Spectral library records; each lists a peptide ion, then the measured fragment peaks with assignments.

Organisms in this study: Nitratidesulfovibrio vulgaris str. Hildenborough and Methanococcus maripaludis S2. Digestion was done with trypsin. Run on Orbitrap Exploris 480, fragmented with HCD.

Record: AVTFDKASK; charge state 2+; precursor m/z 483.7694
[120.081 3] <immonium F>
[129.103 9] <y1-H2O>
[130.087 3] <y1-NH3>
[136.076 1]
[143.118 84] <a2>
[147.114 5] <y1>
[171.114 33] <b2>
[173.129 2] <int VT-CO>
[201.124 2] <int VT>
[221.130 11] <int TF-CO>
[226.120 2]
[227.141 1]
[228.136 2]
[234.145 4] <y2>
[244.130 5] <int DK>
[249.125 4] <int TF>
[254.150 2] <b3-H2O>
[262.123 2]
[272.162 6] <b3>
[305.182 6] <y3>
[315.166 1] <int DKA>
[348.192 4] <y6²⁺>
[364.152 4] <int TFD>
[376.701 1]
[389.711 5] <y7-H2O²⁺>
[391.201 1] <int FDK>
[398.715 38] <y7²⁺>
[401.219 1] <b4-H2O>
[403.708 1]
[415.265 1] <y4-H2O>
[433.280 11] <y4>
[439.241 4] <y8-H2O²⁺>
[444.228 1]
[448.249 12] <y8²⁺>
[462.238 3] <int FDKA>
[466.253 1]
[474.764 11] <p-H2O²⁺>
[492.248 3] <int TFDK>
[530.294 3] <y5-H2O>
[535.281 1]
[545.273 5]
[548.306 22] <y5>
[549.300 3]
[563.284 11]
[632.306 2]
[650.315 6]
[668.326 3]
[677.364 2] <y6-H2O>
[695.376 31] <y6>
[695.529 1]
[733.388 2] <b7>
[778.413 7] <y7-H2O>
[796.424 100] <y7>
[806.407 2]
[820.421 2] <b8>
[895.488 2] <y8>
Probability correct: 99%

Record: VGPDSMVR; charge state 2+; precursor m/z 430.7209
[102.055 8]
[110.072 10]
[115.087 20]
[120.081 9]
[127.087 12]
[129.103 80] <a2>
[130.087 8]
[142.123 8]
[145.098 8]
[147.113 15]
[155.082 9]
[157.097 9] <b2>
[171.077 7]
[173.129 14]
[175.120 50] <y1>
[185.166 17]
[187.145 25]
[198.125 17]
[201.124 7]
[204.135 9]
[213.088 14]
[215.140 13]
[226.119 41]
[230.151 13]
[260.199 12]
[270.110 7] <int GPD>
[288.204 91]
[303.215 81]
[315.167 12]
[323.681 20]
[343.670 10] <y6-H2O²⁺>
[352.675 77] <y6²⁺>
[365.200 7]
[373.703 12]
[374.203 57]
[381.185 18] <y7²⁺>
[403.231 12]
[405.231 8] <y3>
[408.231 8]
[413.717 17]
[421.744 7]
[423.200 10]
[445.279 45]
[460.206 11]
[480.257 13]
[489.279 15]
[492.262 50] <y4>
[518.258 47]
[558.364 13]
[559.252 15]
[573.297 11]
[599.320 7]
[600.319 14]
[607.289 73] <y5>
[636.349 90]
[645.397 19]
[646.354 79]
[647.349 26]
[690.397 13]
[704.344 32] <y6>
[746.403 13]
[747.400 100]
[761.364 75] <y7>
[764.408 50]
Probability correct: 99%

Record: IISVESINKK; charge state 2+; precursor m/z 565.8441
[101.071 12]
[110.072 4]
[120.081 4]
[129.103 18] <y1-H2O>
[130.087 9] <y1-NH3>
[136.076 55]
[143.118 6]
[147.113 16] <y1>
[159.077 7]
[159.113 5]
[175.120 6]
[177.103 7]
[187.072 5]
[187.108 5]
[199.181 58] <a2>
[227.176 18] <b2>
[244.094 11]
[292.130 5]
[296.198 4] <b3-H2O>
[314.210 5] <b3>
[332.195 5]
[389.260 6]
[429.231 5]
[452.761 12] <y8²⁺>
[463.270 4]
[468.331 7]
[490.265 10]
[509.304 10] <y9²⁺>
[509.799 5]
[518.258 4]
[526.275 6]
[537.358 5]
[555.366 6]
[556.805 5]
[577.295 31]
[587.400 4]
[589.370 10] <y5>
[612.393 4]
[628.419 7]
[638.401 19]
[647.303 13]
[656.412 35]
[676.366 18]
[718.412 20] <y6>
[724.463 4]
[747.403 24]
[758.324 6]
[775.356 19]
[791.484 7]
[813.413 5]
[817.482 11] <y7>
[819.475 16]
[858.438 8]
[875.461 5]
[884.449 9]
[887.490 5] <y8-NH3>
[888.458 4]
[904.514 100] <y8>
[945.469 9]
[947.533 6]
[983.526 5]
[990.582 4]
[1017.598 9] <y9>
[1018.579 10]
Probability correct: 99%

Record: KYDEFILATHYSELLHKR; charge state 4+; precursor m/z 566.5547
[102.055 28] <immonium E>
[110.072 29] <immonium H>
[120.081 57] <immonium F>
[129.102 100]
[136.076 86] <immonium Y>
[147.114 24]
[157.134 22] <int LA-CO>
[173.129 18]
[175.119 46] <y1>
[185.129 14] <int LA>
[197.129 18]
[201.124 16]
[210.124 17]
[215.139 40] <int EL-CO>
[225.123 14] <int EL-H2O>
[243.133 14] <int EL>
[245.078 14] <int DE>
[303.214 15] <y2>
[394.886 21] <y9³⁺>
[408.141 14] <int YDE>
[437.254 28]
[439.293 16]
[440.276 37] <y3>
[489.934 13] <y12³⁺>
[511.268 15]
[523.294 17] <y8²⁺>
[536.241 17] <b4>
[538.297 42]
[539.291 24]
[544.781 14]
[548.279 18]
[553.359 18] <y4>
[557.796 25]
[562.298 33] <p-NH3⁴⁺>
[562.551 27] <p-NH3⁴⁺ 13C>
[591.822 43] <y9²⁺>
[642.346 46] <y10²⁺>
[655.346 20]
[656.356 27]
[657.363 45]
[658.365 54]
[677.867 60] <y11²⁺>
[683.300 33] <b5>
[689.383 15]
[704.379 14]
[705.387 15]
[734.411 92] <y12²⁺>
[786.407 24]
[787.408 27]
[790.945 19] <y13²⁺>
[791.446 31] <y13²⁺ 13C>
[796.385 34] <b6>
[799.384 16] <b13²⁺>
[819.465 13]
[856.481 20]
[882.516 30] <y7>
[887.461 25]
[888.455 52]
[889.460 54]
[890.483 15]
[920.516 17]
[929.512 14]
[1018.506 20]
[1045.570 37] <y8>
Probability correct: 99%

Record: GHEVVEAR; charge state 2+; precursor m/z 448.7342
[102.055 6] <immonium E>
[110.072 50] <immonium H>
[112.087 6] <immonium R-NH3>
[115.087 7]
[129.103 42]
[130.087 12]
[136.076 5]
[147.114 23]
[150.067 6]
[157.134 10]
[158.093 8] <y1-NH3>
[167.094 28] <a2>
[169.099 9]
[175.120 41] <y1>
[178.062 22]
[185.130 10]
[195.089 85] <b2>
[201.088 6] <int EA>
[209.104 5]
[218.152 9]
[223.157 26]
[237.137 5]
[246.157 35] <y2>
[246.186 5]
[251.151 10]
[276.167 11]
[287.152 5]
[306.121 5] <b3-H2O>
[315.217 10]
[316.169 5]
[324.131 30] <b3>
[332.137 5]
[333.672 15]
[347.169 7]
[350.148 7]
[366.215 6]
[373.204 26]
[375.202 13] <y3>
[391.186 14]
[397.205 7]
[413.689 5]
[420.225 16] <y7²⁺>
[423.201 8] <b4>
[430.235 19]
[431.211 41]
[439.730 10] <p-H2O²⁺>
[440.220 6] <p-NH3²⁺>
[442.561 6]
[474.267 19] <y4>
[480.271 5]
[512.259 7]
[559.244 6]
[573.339 52] <y5>
[583.296 8]
[607.267 5]
[646.285 27]
[684.366 10] <y6-H2O>
[695.372 7]
[702.382 100] <y6>
[712.344 12]
[759.369 6]
[760.381 7]
[769.336 5]
[783.384 8]
Probability correct: 99%